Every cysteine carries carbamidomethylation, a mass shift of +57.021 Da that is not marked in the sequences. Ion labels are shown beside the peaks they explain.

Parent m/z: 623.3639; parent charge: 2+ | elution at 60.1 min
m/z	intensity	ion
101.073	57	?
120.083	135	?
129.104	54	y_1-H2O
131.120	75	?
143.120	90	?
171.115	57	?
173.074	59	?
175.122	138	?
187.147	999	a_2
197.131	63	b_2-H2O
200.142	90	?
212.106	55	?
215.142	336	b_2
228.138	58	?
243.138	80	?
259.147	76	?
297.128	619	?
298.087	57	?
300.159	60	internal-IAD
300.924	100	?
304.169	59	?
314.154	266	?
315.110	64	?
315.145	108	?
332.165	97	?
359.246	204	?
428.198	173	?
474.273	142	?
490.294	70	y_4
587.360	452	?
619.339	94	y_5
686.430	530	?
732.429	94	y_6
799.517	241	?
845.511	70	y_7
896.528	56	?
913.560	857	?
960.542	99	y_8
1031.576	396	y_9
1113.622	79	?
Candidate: TIADLIETELK
Chance of being right: 90%
Modified residues: none
Precursor mass error: +21.5 ppm
Cleavages seen: 6 of 10
Source protein: GTP cyclohydrolase 1 (folE, A0A1D2KB87)
Protein's organism: Brochothrix thermosphacta

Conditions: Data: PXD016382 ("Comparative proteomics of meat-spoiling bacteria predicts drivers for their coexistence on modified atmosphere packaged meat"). Recorded for this sample: material: bacterial cells; medium: meat simulation medium; time: exponential growth phase. Enzyme used for proteolysis: trypsin. The instrument in this experiment was Q Exactive HF-X; ions were fragmented by HCD.